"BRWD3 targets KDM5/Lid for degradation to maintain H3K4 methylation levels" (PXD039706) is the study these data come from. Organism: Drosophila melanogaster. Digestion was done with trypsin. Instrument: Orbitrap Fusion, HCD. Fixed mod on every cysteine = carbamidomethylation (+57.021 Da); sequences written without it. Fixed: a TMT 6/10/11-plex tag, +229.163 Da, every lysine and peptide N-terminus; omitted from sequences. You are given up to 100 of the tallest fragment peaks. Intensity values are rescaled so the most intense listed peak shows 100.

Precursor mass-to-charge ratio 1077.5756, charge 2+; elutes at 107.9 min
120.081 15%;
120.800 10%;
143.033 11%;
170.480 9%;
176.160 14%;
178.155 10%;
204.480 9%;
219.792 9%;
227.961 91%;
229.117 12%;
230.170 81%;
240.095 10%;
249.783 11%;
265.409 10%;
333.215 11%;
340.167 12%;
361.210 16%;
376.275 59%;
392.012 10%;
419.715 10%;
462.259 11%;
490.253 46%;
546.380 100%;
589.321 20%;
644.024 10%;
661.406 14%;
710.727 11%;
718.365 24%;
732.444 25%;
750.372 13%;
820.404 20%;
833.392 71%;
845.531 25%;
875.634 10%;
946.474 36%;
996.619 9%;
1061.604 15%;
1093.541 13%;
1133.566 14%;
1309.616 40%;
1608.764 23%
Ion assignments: 376.28 is y1; 546.38 is y3; 661.41 is y4; 732.44 is y5; 845.53 is y6; 1061.60 is y8; 361.21 is b1; 490.25 is b2; 589.32 is b3; 718.37 is b4; 833.39 is b5; 946.47 is b6; 1093.54 is b7; 1309.62 is b9; 1608.76 is b12; 333.22 is a1; 462.26 is a2; 229.12 is internal-EV; 120.08 is Imm-F; 230.17 is cleaved tag
Suggested sequence: MEVEDLFTDLADGIK
P(correct): 99%
Not ruled out: none in contention
PTMs: only the fixed ones
Error: +1.6 ppm
Backbone bonds with an ion: 12 of 14
Species: Drosophila melanogaster
Order not fixed by the main ion series: T8-D9, G13-I14